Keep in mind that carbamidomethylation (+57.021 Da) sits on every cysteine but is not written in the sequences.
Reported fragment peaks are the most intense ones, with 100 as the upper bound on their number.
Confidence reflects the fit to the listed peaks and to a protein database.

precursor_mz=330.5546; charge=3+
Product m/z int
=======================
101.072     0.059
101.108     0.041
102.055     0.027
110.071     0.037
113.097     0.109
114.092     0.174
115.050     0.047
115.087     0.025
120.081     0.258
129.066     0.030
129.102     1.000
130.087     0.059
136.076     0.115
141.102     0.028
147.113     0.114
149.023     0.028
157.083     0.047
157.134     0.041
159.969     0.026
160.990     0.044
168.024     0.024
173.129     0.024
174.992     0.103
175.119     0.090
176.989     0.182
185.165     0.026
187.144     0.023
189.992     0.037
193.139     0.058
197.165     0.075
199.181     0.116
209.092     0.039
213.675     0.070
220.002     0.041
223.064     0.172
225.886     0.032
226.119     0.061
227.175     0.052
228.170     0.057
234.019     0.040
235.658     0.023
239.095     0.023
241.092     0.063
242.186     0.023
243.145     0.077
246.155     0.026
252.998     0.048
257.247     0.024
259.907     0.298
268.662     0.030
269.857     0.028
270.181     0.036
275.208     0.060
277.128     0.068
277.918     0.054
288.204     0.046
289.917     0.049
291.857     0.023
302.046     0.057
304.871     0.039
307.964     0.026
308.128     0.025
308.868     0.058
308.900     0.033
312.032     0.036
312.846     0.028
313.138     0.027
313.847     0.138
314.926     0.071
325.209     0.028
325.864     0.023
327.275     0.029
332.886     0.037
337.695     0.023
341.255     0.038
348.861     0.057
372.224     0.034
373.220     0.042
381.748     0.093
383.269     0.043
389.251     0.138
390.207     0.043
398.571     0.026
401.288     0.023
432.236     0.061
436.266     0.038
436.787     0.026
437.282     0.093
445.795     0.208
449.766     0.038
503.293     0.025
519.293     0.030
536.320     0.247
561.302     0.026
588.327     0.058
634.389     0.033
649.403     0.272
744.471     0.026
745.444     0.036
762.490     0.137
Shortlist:
1. VKILFNKK (near certain)
Molecular formula: C48H84N12O10; Mass error: -1.4 ppm; Neutral mass: 988.642 Da; Stretches of unproven order: none
Assigned peaks:
imm K	101.108
imm F	120.081
y1-H2O+	129.102
y1-NH3+	130.087
y1+	147.113
b2+	228.170
y4++	268.662
y2+	275.208
y5++	325.209
b3+	341.255
y3-NH3+	372.224
y6++	381.748
y3+	389.251
y7-NH3++	437.282
y7++	445.795
y4-NH3+	519.293
y4+	536.320
y5+	649.403
y6+	762.490

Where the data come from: Derived from Homo sapiens. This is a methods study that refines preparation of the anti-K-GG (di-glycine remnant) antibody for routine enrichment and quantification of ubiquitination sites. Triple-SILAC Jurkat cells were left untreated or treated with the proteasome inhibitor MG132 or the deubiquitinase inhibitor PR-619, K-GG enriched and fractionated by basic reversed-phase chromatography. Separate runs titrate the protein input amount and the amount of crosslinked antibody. Conditions of this sample: extract: K-GG peptide immunoprecipitation; treatment: none. The protease used was trypsin. Fragmentation mode: HCD.